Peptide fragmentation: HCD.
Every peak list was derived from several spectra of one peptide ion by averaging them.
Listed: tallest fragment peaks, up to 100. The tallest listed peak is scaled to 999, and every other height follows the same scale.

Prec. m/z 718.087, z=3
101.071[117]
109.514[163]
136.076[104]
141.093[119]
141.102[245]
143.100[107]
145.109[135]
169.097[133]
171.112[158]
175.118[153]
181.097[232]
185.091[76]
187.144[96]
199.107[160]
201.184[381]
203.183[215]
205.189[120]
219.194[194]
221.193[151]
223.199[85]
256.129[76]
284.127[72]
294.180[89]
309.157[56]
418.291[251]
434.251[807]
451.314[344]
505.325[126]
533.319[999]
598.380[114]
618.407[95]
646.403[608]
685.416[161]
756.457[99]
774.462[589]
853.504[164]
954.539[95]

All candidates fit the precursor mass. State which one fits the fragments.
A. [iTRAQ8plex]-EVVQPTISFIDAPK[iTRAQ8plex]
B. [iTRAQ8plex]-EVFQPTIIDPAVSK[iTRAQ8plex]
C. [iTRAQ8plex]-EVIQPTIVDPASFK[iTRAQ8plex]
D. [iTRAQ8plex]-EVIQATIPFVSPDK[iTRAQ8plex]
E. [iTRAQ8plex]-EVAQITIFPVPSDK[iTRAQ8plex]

Choice C, [iTRAQ8plex]-EVIQPTIVDPASFK[iTRAQ8plex]. The counts of b and y ions that match are 3 for A, 3 for B, 9 for C, 5 for D and 3 for E.

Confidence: very strong
Peak assignments: 451.314 y1; 598.380 y2; 685.416 y3; 756.457 y4; 853.504 y5; 434.251 b1; 533.319 b2; 646.403 b3; 774.462 b4; 954.539 b6-H2O; 505.325 a2; 618.407 a3; 141.102 PA-CO internal; 169.097 PA internal; 171.112 PT-CO internal; 181.097 PT-H2O internal; 199.107 PT internal; 256.129 PAS internal; 284.127 DPA internal; 101.071 imm Q